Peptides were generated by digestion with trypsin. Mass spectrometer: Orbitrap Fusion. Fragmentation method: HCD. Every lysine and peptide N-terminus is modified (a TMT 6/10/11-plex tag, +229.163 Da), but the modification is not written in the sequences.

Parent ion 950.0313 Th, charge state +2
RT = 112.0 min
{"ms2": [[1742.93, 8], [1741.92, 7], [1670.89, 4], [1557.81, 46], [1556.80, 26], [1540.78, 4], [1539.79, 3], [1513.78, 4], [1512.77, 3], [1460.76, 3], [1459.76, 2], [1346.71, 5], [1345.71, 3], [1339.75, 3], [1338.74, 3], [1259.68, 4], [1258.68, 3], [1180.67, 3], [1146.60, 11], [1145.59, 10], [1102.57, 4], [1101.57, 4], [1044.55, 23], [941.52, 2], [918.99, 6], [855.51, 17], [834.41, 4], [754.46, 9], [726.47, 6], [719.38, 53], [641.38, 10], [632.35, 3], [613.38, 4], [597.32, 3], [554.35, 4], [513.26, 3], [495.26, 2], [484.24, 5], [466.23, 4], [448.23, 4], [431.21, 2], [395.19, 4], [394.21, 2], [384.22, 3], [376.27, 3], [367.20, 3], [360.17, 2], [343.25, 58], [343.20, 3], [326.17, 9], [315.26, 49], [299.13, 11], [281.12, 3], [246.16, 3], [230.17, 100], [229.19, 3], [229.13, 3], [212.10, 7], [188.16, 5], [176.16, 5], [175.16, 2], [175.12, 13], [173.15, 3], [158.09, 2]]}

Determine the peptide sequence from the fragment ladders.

Taking the precursor at m/z 950.0313 with its charge of 2+, we get a neutral mass of 1898.048 Da.

The y series goes from the C-terminus, and its starting value is water plus a proton (19.018):
y1 175.12: +156.10 = R
y2 246.16: +71.04 = A
y4 448.23: +202.07 = a mass that would fit A + M, or C + V, or D + S
y6 632.35: +184.12 = a mass that would fit A + L/I
y7 719.38: +87.03 = S
y8 834.41: +115.03 = D
y10 1044.55: +210.14 = a mass that would fit L/I + P
y11 1145.59: +101.04 = T
y12 1258.68: +113.09 = L/I
y13 1345.71: +87.03 = S
y14 1459.76: +114.05 = N
y15 1556.80: +97.04 = P
What is left from the last y ion to MH+: 342.26 = L/I with the terminal +229.16

b ions, from the N-terminus, starting at a proton (1.007):
b1 343.25: +342.24 = L/I with the terminal +229.16
b3 554.35: +211.10 = a mass that would fit N + P
b4 641.38: +87.03 = S
b5 754.46: +113.08 = L/I
b6 855.51: +101.05 = T
b(n) 1180.67: +325.16 = a stretch of undetermined residues
b(n) 1338.74: +158.07 = a mass that would fit A + S, or G + T

b 1338.74 plus y 632.35 differs from the neutral mass plus two protons by 71.03 = A
b 1338.74 plus y 448.23 differs from the neutral mass plus two protons by 113.09 = L/I

What the steps support is LPNSLT[gap 210.14]DSAL[gap 202.07]AR; they leave the rest open. Leu and Ile weigh the same, so both are written L.

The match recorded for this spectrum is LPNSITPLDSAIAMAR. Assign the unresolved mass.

PL weighs 210.137, for the gap of 210.14.
AM weighs 202.078, for the gap of 202.07.
The whole peptide comes to 1898.050 Da, against 1898.048 measured.

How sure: near certain, 99%
What each peak is:
m/z 175.12: y1
m/z 246.16: y2
m/z 448.23: y4
m/z 632.35: y6
m/z 719.38: y7
m/z 834.41: y8
m/z 1044.55: y10
m/z 1145.59: y11
m/z 1258.68: y12
m/z 1345.71: y13
m/z 1459.76: y14
m/z 1556.80: y15
m/z 343.25: b1
m/z 554.35: b3
m/z 641.38: b4
m/z 754.46: b5
m/z 855.51: b6
m/z 1180.67: b9
m/z 1338.74: b11
m/z 158.09: y1-NH3
m/z 229.13: y2-NH3
m/z 360.17: y3-NH3
m/z 431.21: y4-NH3
m/z 1539.79: y15-NH3
m/z 315.26: a1
m/z 613.38: a4
m/z 726.47: a5
m/z 941.52: precursor-NH3^2
m/z 212.10: internal PN
m/z 281.12: internal PNS-H2O
m/z 299.13: internal PNS
m/z 326.17: internal PLD
m/z 343.20: internal SAIA
m/z 484.24: internal PLDSA
m/z 513.26: internal PNSIT
m/z 597.32: internal PLDSAI
m/z 230.17: intact tag
m/z 1146.60: y11 isotope
m/z 1259.68: y12 isotope
m/z 1339.75: b11 isotope
m/z 1460.76: y14 isotope
m/z 1540.78: y15-NH3 isotope
m/z 1557.81: y15 isotope